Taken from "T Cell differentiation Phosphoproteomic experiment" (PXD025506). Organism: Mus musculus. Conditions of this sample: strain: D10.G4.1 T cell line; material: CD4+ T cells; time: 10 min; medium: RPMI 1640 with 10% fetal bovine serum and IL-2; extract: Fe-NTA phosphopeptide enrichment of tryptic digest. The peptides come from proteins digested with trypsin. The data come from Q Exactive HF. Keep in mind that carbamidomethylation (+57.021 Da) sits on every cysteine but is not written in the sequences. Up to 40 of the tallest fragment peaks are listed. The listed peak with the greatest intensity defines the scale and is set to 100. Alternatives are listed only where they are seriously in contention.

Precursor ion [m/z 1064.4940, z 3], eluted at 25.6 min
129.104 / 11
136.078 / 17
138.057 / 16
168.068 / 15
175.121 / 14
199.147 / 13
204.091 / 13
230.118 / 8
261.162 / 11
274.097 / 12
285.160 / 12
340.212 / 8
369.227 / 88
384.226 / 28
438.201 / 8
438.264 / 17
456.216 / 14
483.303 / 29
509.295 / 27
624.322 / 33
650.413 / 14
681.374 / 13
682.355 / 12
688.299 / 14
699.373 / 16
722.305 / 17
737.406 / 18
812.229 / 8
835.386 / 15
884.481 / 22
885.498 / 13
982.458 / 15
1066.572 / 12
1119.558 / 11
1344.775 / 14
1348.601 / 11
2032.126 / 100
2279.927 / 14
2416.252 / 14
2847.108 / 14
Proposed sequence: VVANVSEPETQYSVLNSNDYFIDAS(+79.97)PPR - fairly confident, 90%
Mods: phosphorylation on S25; Molecular formula: C137H208N35O51P; Calculated mass: 3190.4496 Da; Precursor error: +3.3 ppm; Matched intensity: 53%; Bond coverage: 8 of 27; Measured neutral mass: 3190.460 Da; Residues the ladder does not order: A3-N4, S6-E7, P8-Y20, I22-S25
Fragment annotation:
m/z 136.078: immonium Y
m/z 175.121: y1
m/z 199.147: b2
m/z 285.160: int(VAN)
m/z 369.227: y3
m/z 384.226: b4
m/z 456.216: int(PETQ)
m/z 483.303: b5
m/z 509.295: y5-H3PO4
m/z 624.322: y6-H3PO4
m/z 681.374: b7-H2O
m/z 682.355: b7-NH3
m/z 699.373: b7
m/z 722.305: y12-H2O 2+
m/z 737.406: y7-H3PO4
m/z 835.386: y7
m/z 884.481: y8-H3PO4
m/z 982.458: y8